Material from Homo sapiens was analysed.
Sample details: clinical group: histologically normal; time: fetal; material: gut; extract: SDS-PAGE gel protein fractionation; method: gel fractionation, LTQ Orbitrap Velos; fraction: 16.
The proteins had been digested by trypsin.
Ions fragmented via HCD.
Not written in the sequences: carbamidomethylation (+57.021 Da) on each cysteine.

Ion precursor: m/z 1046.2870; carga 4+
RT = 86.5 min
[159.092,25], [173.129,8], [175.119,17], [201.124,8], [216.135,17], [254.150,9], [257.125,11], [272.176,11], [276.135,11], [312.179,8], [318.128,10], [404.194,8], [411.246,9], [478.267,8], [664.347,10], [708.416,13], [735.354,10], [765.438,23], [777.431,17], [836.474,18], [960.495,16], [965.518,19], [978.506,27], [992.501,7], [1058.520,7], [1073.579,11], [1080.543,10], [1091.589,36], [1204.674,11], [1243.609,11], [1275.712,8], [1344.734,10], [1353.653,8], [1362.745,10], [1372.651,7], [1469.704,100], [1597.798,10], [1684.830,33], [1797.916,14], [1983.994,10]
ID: KYSVWIGGSILASLSTFQQMWISKPEYDEAGPSIVHR picked at isotope +1
Assignment confidence: good, 90%
Modified residues: none
Monoisotopic mass: 4180.1092 Da
Matched intensity: 96%
Protein match: Actin, gamma-enteric smooth muscle (ACTG2, P63267)
Position in protein: 337-373
Protein's organism: Homo sapiens
Observed mass: 4181.119 Da (M+1 peak)
Order not shown by the fragments: K1-V4, G7-S9, S15-M20, P32-I34
Peak assignments: 175.119 -> y1, 312.179 -> y2, 411.246 -> y3, 708.416 -> y6, 765.438 -> y7, 836.474 -> y8, 965.518 -> y9, 1080.543 -> y10, 1243.609 -> y11, 1372.651 -> y12, 1469.704 -> y13, 735.354 -> y13++, 1597.798 -> y14, 1684.830 -> y15, 1797.916 -> y16, 1983.994 -> y17, 992.501 -> y17++, 1353.653 -> y23++, 478.267 -> b4, 664.347 -> b5, 777.431 -> b6, 978.506 -> b9, 1091.589 -> b10, 1204.674 -> b11, 1275.712 -> b12, 1362.745 -> b13, 960.495 -> b9-H2O, 1073.579 -> b10-H2O, 1344.734 -> b13-H2O, 173.129 -> internal SI-CO, 201.124 -> internal SI, 216.135 -> internal SK, 257.125 -> internal QQ, 276.135 -> internal FQ, 318.128 -> internal MW, 404.194 -> internal FQQ, 159.092 -> immonium W